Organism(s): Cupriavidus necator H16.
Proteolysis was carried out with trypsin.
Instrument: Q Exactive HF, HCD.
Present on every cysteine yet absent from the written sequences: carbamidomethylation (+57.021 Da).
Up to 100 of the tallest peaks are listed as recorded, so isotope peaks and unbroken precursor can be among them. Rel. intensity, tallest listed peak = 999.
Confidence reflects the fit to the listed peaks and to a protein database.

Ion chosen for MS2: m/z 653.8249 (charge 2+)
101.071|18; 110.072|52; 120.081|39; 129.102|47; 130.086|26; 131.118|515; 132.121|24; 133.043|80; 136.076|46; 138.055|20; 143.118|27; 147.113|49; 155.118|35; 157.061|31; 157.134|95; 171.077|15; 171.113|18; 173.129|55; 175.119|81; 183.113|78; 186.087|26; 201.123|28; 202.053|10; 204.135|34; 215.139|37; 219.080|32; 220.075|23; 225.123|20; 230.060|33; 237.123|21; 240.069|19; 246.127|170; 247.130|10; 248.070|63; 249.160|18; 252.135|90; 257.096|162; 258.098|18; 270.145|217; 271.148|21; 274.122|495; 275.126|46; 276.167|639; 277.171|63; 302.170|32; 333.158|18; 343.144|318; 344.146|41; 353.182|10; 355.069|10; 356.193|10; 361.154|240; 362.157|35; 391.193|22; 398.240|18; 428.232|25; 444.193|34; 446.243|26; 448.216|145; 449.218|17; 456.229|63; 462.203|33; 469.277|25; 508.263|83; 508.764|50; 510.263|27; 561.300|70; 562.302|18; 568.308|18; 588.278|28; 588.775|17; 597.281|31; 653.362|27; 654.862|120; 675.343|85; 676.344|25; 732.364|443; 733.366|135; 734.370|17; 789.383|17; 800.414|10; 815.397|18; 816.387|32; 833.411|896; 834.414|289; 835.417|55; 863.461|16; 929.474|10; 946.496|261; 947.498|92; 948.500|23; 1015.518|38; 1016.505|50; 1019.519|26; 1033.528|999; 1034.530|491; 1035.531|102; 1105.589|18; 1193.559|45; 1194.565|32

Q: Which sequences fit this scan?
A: LCSITGNLGDTR
Conf.: 99%

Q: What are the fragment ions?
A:
1033.528,y10
833.411,y8
276.167,y2
274.122,b2
1034.530,y10 13C
732.364,y7
343.144,b3-H2O
834.414,y8 13C
946.496,y9
361.154,b3
246.127,a2
448.216,y4
733.366,y7 13C
1035.531,y10 13C2
947.498,y9 13C
675.343,y6
508.263,y10-H2O++
175.119,y1
133.043,Imm-C(cam)
183.113,int. SI-H2O
561.300,y5
456.229,b4-H2O
248.070,int. CS
277.171,y2 13C
173.129,int. SI-CO
835.417,y8 13C2
508.764,y10-H2O++ 13C
1016.505,y10-NH3
275.126,b2 13C
1193.559,y11
344.146,b3-H2O 13C
1015.518,y10-H2O
215.139,int. IT
362.157,b3 13C
462.203,int. CSIT
230.060,int. CS-H2O
816.387,y8-NH3
302.170,int. SIT
1194.565,y11 13C
597.281,y11++
588.278,y11-H2O++
201.123,int. SI
143.118,int. LG-CO
676.344,y6 13C
220.075,int. CS-CO
948.500,y9 13C2
391.193,y3
815.397,y8-H2O
171.113,int. LG
333.158,a3
562.302,y5 13C
734.370,y7 13C2
449.218,y4 13C
588.775,y11-H2O++ 13C
247.130,a2 13C
929.474,y9-NH3

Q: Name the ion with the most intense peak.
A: m/z 1033.528 corresponds to y10, i.e. the last 10 residues (SITGNLGDTR), charge 1+.

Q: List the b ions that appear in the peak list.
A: b2 and b3.